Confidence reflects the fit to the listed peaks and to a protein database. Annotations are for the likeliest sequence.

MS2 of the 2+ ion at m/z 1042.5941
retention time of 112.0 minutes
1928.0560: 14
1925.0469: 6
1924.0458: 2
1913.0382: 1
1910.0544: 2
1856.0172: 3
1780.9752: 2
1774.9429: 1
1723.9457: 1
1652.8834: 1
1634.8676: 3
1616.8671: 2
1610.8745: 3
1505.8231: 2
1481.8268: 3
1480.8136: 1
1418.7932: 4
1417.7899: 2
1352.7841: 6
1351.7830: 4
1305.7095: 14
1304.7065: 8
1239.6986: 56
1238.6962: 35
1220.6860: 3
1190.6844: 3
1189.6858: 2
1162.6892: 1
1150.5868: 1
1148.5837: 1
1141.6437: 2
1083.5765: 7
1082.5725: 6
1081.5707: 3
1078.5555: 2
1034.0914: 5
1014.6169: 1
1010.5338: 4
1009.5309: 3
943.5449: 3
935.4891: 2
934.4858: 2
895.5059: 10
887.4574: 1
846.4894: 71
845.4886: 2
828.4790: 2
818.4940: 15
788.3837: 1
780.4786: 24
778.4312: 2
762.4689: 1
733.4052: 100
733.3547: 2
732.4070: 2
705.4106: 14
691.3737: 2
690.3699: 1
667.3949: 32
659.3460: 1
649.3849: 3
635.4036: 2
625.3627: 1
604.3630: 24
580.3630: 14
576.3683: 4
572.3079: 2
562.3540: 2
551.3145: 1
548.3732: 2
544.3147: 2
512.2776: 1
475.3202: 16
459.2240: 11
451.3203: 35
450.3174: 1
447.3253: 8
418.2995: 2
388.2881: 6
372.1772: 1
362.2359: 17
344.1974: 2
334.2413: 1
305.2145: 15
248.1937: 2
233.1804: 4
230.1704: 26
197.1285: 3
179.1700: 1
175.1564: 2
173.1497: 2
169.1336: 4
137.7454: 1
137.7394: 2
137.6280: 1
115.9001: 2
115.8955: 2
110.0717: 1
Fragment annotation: 451.3203 -> y1 +K[TMTpro], 580.3630 -> y2 +E, 667.3949 -> y3 +S, 780.4786 -> y4 +I, 895.5059 -> y5 +D, 1141.6437 -> y7 +VF, 1238.6962 -> y8 +P, 1351.7830 -> y9 +I, 1480.8136 -> y10 +E, 362.2359 -> b1 +[TMTpro]-G, 475.3202 -> b2 +L, 604.3630 -> b3 +E, 733.4052 -> b4 +E, 846.4894 -> b5 +I, 943.5449 -> b6 +P, 1189.6858 -> b8 +VF, 1304.7065 -> b9 +D, 1417.7899 -> b10 +I, 562.3540 -> y2-18, 649.3849 -> y3-18, 762.4689 -> y4-18, 1220.6860 -> y8-18, 732.4070 -> y10-17^2+, 828.4790 -> b5-18, 334.2413 -> a1, 447.3253 -> a2, 576.3683 -> a3, 705.4106 -> a4, 818.4940 -> a5, 169.1336 -> int. PV-28, 197.1285 -> int. PV, 344.1974 -> int. PVF, 372.1772 -> int. LEE, 459.2240 -> int. PVFD, 572.3079 -> int. PVFDI, 305.2145 -> tag ion
Proposed sequence: [TMTpro]-GLEEIPVFDISEK[TMTpro] (99%)
Mods: a TMTpro tag on the N-terminus and a TMTpro tag on K13
Formula: C83[13C]14H156N16[15N]4O29
Calculated mass: 2083.1698 Da
Mass error: +1.8 ppm
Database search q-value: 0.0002
Protein match: Telomere-associated protein RIF1 (RIF1, Q5UIP0)
Protein positions: 2370-2382
Neutral mass: 2083.174 Da

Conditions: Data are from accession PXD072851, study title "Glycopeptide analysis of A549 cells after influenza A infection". Host proteins cross-linked to influenza A haemagglutinin were knocked down by siRNA in A549 cells, and the effect on the host proteome and on haemagglutinin glycosylation after infection was measured. Full proteome and glycopeptide-enriched samples were TMT-labelled, pooled and pre-fractionated before LC-MS/MS; these runs are full-proteome fractions of one TMT set. The sample: organism: Homo sapiens; influenza A virus; strain: A549; material: cells; fraction: F14. The protease used was trypsin. The fragments were produced by HCD.